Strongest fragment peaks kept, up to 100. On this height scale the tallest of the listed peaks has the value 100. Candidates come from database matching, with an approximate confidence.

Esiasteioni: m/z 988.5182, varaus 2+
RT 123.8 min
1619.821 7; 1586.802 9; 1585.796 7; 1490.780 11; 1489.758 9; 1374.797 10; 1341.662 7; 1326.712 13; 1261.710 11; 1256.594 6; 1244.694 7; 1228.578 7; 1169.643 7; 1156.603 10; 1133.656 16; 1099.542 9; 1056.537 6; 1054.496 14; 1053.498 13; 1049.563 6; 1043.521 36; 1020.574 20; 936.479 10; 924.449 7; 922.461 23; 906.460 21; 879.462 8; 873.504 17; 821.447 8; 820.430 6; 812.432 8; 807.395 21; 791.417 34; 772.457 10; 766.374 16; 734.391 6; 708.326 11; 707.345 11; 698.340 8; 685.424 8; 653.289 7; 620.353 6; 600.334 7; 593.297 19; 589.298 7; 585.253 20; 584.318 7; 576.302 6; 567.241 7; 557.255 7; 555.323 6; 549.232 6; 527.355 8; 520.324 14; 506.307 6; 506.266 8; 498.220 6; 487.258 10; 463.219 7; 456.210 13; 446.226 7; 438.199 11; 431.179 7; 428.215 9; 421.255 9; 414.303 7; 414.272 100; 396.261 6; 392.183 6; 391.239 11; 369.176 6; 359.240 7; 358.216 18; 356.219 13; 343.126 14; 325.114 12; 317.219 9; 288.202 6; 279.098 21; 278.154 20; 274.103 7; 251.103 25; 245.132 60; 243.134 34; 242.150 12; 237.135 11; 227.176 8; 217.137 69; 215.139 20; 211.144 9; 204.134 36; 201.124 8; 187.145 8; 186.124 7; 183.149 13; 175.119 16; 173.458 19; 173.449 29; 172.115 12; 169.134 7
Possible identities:
  MLLEYGLIHVVDSDLMK: confident, 99%
Modified residues: none; Elemental formula: C89H146N20O26S2; Calculated mass: 1975.0159 Da; Mass error: +3.0 ppm; Bond coverage: 14 of 16; Source protein: Methyltransferase domain protein (HMPREF0397_0624, D5RBN9); Precursor neutral mass: 1975.022 Da; Order not fixed by the main ion series: M1-L2, M16-K17
Peak identities: 217.137 [a2] | 245.132 [b2] | 278.154 [y2] | 356.219 [internal LLE] | 358.216 [b3] | 391.239 [y3] | 421.255 [internal GLIH] | 431.179 [internal DSDL] | 463.219 [internal LEYG] | 487.258 [b4] | 506.266 [y4] | 593.297 [y5] | 707.345 [b6] | 708.326 [y6] | 807.395 [y7] | 820.430 [b7] | 906.460 [y8] | 1043.521 [y9] | 1156.603 [y10] | 1169.643 [b10] | 1326.712 [y12] | 1585.796 [b14] | 1586.802 [b14 isotope]

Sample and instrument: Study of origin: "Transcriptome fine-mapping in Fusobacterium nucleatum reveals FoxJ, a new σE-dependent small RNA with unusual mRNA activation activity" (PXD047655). Taxonomy: Fusobacterium nucleatum subsp. nucleatum ATCC 23726. The sample: strain: ATCC 23726; material: cells; genome: NZ_CP028109.1. Proteolytic enzyme: trypsin. Peptides were fragmented with HCD and the spectra were recorded on Orbitrap Fusion.